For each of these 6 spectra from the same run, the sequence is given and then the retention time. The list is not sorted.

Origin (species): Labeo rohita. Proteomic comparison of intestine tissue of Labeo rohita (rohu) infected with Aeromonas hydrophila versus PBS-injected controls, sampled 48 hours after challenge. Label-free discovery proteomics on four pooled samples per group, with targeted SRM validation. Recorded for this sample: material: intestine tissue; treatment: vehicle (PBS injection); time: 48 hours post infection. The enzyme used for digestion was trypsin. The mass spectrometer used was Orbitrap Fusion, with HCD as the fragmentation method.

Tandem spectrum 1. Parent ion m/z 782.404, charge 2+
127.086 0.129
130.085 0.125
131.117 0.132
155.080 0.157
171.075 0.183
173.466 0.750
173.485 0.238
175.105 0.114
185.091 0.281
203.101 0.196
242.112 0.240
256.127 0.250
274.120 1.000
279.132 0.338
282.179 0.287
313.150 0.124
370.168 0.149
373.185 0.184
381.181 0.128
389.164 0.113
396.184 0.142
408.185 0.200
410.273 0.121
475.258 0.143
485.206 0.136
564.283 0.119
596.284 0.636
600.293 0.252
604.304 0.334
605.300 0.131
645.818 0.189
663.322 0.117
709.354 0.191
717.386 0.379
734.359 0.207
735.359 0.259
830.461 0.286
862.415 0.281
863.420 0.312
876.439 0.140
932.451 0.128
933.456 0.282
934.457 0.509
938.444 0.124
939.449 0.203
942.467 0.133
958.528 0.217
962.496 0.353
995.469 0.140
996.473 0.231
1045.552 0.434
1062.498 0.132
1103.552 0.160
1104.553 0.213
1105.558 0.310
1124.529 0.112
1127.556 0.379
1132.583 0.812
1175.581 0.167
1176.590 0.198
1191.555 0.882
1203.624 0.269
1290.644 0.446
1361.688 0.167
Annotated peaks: 175.11 a2, 185.09 b2-18, 203.10 b2, 256.13 b3-18, 475.26 y4, 604.30 y5, 717.39 y6, 830.46 y7, 942.47 b10-18, 958.53 y8, 1045.55 y9, 1132.58 y10, 1203.62 y11, 1290.64 y12, 1361.69 y13
Proposed peptide: TTASASSQLLEQTAR, 99%
Eluted at 47.1 min

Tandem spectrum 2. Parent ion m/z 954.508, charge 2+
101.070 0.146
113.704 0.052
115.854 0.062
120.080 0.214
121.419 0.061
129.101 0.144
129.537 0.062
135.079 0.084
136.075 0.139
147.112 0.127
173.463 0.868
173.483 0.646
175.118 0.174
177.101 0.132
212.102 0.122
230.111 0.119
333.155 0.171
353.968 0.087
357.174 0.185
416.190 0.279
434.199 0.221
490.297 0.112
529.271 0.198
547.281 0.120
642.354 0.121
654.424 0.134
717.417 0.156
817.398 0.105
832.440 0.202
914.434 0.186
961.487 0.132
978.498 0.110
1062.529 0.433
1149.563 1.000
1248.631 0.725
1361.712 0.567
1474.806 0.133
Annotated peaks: 101.07 Q immonium, 120.08 F immonium, 175.12 y1, 177.10 a2, 212.10 QT-18 internal, 230.11 QT internal, 333.16 b3, 416.19 b4-18, 434.20 b4, 490.30 y4, 529.27 b5-18, 547.28 b5, 642.35 b6-18, 717.42 y6, 832.44 y7, 961.49 y8, 1062.53 y9, 1149.56 y10, 1248.63 y11, 1361.71 y12, 1474.81 y13
Proposed peptide: GFQTLLVSTEDNITTIR, 99%
Eluted at 87.1 min

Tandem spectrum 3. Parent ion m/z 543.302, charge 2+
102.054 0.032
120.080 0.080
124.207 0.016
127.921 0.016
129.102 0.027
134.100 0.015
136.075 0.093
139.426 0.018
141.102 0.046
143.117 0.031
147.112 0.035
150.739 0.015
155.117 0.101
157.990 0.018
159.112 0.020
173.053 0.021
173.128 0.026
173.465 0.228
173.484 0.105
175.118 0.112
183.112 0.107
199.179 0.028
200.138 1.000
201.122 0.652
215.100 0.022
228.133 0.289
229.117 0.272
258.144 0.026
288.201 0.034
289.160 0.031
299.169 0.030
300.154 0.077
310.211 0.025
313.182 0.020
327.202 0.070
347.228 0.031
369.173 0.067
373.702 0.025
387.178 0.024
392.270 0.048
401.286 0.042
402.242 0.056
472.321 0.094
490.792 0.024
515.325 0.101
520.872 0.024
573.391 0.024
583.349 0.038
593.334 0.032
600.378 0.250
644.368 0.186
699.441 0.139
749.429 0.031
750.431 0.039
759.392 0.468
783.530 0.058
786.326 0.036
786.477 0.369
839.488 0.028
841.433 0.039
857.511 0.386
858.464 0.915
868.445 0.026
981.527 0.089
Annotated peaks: 102.05 E immonium, 175.12 y1, 200.14 a2, 215.10 VD internal, 228.13 b2, 289.16 y2, 327.20 b3, 402.24 y3, 515.33 y4, 644.37 y5, 759.39 y6, 841.43 y7-17, 858.46 y7
Proposed peptide: NIVDELLNR, 99%
Apparently also in the isolation window: DLASVQALLR [z=2] - 229.12 b2, 288.20 y2, 300.15 b3, 401.29 y3, 472.32 y4, 600.38 y5, 699.44 y6, 786.48 y7, 857.51 y8
Eluted at 80.5 min

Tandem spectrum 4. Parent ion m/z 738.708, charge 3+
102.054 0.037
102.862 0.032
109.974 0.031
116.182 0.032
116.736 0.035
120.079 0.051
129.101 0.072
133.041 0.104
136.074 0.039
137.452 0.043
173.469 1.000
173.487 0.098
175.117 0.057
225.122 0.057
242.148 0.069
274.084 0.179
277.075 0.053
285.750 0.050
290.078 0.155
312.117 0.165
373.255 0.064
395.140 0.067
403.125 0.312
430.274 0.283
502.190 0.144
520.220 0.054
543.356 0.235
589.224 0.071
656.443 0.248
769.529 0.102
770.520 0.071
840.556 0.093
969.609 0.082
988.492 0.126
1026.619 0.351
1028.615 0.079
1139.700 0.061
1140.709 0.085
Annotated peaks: 102.05 E immonium, 133.04 C(cam) immonium, 175.12 y1, 242.15 QI internal, 274.08 b2, 290.08 C[+57.0215]E internal, 373.26 y3, 403.13 b3, 430.27 y4, 502.19 b4, 543.36 y5, 589.22 b5, 656.44 y6, 769.53 y7, 840.56 y8, 969.61 y9, 1026.62 y10, 1139.70 y11, 1140.71 y11+i
Proposed peptide: [+42.0106]-AC[+57.0215]EVSQDDQIGEALLIGVVR, 99%
Eluted at 101.4 min

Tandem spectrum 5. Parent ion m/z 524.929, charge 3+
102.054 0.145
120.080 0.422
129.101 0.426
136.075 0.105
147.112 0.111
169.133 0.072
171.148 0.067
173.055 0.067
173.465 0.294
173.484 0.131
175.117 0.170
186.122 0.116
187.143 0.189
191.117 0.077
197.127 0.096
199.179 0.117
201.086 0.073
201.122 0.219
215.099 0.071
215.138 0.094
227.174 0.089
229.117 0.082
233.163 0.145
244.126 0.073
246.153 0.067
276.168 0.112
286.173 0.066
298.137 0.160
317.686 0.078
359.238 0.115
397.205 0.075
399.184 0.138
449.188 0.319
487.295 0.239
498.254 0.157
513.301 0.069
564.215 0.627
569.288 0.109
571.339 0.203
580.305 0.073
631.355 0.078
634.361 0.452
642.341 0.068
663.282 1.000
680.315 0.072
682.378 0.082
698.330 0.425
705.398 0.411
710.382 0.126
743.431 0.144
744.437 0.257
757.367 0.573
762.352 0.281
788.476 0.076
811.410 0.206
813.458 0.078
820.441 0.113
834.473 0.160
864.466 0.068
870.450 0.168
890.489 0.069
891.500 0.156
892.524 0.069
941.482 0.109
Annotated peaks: 102.05 E immonium, 175.12 y1, 298.14 PAE internal, 397.21 PAEV internal, 399.18 b4, 449.19 y3, 498.25 b5, 564.22 y4, 569.29 b6, 663.28 y5, 680.32 b7-18, 698.33 b7, 762.35 y6, 811.41 b8
Proposed peptide: TPAEVAELVVDNC[+57.0215]R, 99%
Apparently also in the isolation window: KLEAAEDIAFQLAR [z=3] - 246.15 y2, 359.24 y3, 487.30 y4, 513.30 b5, 634.36 y5, 642.34 b6, 705.40 y6, 757.37 b7, 870.45 b8, 941.48 b9
Eluted at 68.6 min

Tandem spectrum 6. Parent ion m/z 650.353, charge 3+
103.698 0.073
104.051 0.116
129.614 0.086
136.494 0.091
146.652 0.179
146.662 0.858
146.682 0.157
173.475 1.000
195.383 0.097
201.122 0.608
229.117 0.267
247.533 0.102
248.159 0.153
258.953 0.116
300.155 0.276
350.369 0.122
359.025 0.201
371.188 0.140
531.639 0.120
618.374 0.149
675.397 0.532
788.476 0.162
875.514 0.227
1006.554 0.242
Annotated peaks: 104.05 M immonium, 201.12 a2, 229.12 b2, 248.16 y2, 300.16 b3, 371.19 b4, 618.37 y6, 675.40 y7, 788.48 y8, 875.51 y9, 1006.55 y10
Proposed peptide: DLAAVQMTLMSLGSLAVTK, 99%
Eluted at 103.3 min